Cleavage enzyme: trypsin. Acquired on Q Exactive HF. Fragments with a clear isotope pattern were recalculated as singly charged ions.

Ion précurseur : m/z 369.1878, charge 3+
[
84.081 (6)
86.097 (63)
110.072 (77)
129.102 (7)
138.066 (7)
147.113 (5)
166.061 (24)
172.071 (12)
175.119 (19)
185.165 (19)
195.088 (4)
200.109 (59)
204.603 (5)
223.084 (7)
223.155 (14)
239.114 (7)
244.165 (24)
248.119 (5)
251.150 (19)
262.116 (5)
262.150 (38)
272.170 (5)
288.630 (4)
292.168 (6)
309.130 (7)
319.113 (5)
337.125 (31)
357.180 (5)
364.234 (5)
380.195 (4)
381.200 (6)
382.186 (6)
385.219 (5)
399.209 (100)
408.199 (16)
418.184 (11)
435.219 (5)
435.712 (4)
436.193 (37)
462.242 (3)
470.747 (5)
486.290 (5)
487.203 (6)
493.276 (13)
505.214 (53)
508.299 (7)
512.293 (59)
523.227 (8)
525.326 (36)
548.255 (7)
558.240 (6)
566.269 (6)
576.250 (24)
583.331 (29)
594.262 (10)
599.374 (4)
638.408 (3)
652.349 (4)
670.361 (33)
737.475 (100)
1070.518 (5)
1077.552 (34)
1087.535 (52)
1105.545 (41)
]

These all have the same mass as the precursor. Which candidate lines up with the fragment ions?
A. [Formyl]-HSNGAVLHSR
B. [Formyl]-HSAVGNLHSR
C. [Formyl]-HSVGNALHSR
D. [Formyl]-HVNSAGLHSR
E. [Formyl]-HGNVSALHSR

The answer is E. Matched b and y fragment ions: 8 for A, 8 for B, 12 for C, 8 for D and 17 for E.

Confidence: 0.85
Annotated peaks: 175.119 is y1 | 262.150 is y2 | 399.209 is y3 | 200.109 is y3++ | 512.293 is y4 | 583.331 is y5 | 292.168 is y5++ | 670.361 is y6 | 385.219 is y7++ | 470.747 is y9++ | 166.061 is b1 | 223.084 is b2 | 337.125 is b3 | 436.193 is b4 | 523.227 is b5 | 262.116 is b5++ | 594.262 is b6 | 381.200 is y3-H2O | 382.186 is y3-NH3 | 652.349 is y6-H2O | 462.242 is y9-NH3++ | 319.113 is b3-H2O | 418.184 is b4-H2O | 505.214 is b5-H2O | 576.250 is b6-H2O | 288.630 is b6-H2O++ | 138.066 is a1 | 195.088 is a2 | 309.130 is a3 | 408.199 is a4 | 566.269 is a6 | 1105.545 is precursor | 172.071 is internal GN | 223.155 is internal LH-CO | 251.150 is internal LH | 86.097 is imm L/I | 110.072 is imm H